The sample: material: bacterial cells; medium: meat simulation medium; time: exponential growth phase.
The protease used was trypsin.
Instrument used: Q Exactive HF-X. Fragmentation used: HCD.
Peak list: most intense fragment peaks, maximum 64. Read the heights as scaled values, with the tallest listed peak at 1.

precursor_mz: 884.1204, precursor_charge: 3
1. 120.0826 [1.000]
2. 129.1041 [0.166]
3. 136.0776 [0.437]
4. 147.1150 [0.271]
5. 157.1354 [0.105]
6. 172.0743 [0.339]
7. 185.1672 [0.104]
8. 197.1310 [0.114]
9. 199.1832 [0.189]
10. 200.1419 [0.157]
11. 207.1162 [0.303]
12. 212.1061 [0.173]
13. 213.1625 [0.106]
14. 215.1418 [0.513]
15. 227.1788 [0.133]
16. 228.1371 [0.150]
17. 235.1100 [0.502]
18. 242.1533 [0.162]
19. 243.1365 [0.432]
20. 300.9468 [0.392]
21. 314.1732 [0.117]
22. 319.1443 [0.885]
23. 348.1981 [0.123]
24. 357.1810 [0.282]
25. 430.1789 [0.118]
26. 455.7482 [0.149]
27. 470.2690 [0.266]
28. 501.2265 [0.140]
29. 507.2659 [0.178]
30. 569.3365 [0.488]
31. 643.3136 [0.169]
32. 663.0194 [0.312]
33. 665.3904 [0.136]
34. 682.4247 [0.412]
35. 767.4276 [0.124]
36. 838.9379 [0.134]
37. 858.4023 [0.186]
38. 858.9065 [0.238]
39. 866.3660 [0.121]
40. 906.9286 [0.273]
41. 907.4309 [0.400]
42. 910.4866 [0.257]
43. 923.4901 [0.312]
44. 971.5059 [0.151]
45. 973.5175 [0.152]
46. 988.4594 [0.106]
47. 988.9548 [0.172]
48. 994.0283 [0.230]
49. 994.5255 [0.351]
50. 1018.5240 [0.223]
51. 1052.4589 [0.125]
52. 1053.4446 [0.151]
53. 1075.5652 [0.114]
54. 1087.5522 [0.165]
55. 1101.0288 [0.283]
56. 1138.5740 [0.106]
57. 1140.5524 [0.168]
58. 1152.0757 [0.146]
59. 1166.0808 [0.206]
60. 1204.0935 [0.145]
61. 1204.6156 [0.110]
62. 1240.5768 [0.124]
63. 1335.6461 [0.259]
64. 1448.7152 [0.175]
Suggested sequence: YAIENDVANLVLGAQDHAIGFYEK - probable
Modified residues: none; Elemental formula: C120H180N30O38; Error: +12.0 ppm; Intensity explained: 31%; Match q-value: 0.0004; From protein: GNAT family N-acetyltransferase (RAK27_07520, A0AAW9JPX6); Measured neutral mass: 2649.339 Da; Stretches of unproven order: Y1-A2, N5-V7, A8-V11, G13-I19, G20-E23
Marked peaks: 120.0826 immonium F, 235.1100 b2, 136.0776 immonium Y, 923.4901 y17^2, 207.1162 a2, 357.1810 internal-IEN, 147.1150 y1, 1335.6461 y12, 858.4023 b8-H2O, 1448.7152 y13, 643.3136 y5, 129.1041 y1-H2O, 1087.5522 y20^2, 242.1533 internal-LGA, 1152.0757 y21^2, 348.1981 b3, 314.1732 internal-AIE